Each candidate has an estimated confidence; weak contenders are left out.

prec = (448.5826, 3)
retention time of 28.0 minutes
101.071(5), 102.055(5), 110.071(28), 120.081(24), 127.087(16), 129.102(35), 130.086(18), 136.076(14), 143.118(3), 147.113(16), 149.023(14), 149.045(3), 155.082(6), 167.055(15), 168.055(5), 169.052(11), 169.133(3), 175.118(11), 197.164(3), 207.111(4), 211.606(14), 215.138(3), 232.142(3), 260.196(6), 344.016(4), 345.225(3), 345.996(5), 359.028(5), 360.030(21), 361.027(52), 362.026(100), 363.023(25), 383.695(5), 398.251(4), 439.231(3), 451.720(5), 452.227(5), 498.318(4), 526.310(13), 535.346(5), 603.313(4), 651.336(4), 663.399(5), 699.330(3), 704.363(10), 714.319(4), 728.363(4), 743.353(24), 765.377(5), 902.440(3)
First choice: KLTVHNFDELK (almost certain, 99%)
Molecular formula: C61H98N16O18
Explained intensity: 25%
Backbone bonds with an ion: 5 of 10
Protein: Collagen alpha-6(VI) chain (COL6A6, A6NMZ7)
Protein positions: 1155-1165
Observed mass: 1342.726 Da
Assignments:
imm(E): 102.055
imm(H): 110.071
imm(F): 120.081
y1-H2O: 129.102
y1-NH3: 130.086
y1: 147.113
y2: 260.196
y7++: 451.720
y5: 651.336
y6: 765.377
y7: 902.440

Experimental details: Biological source: Homo sapiens. The sample: material: aortic valve leaflet; extract: 4 M guanidine hydrochloride extract (core matrisome), deglycosylated. The digest was prepared with trypsin. Spectra were acquired by HCD fragmentation; the instrument was Q Exactive HF.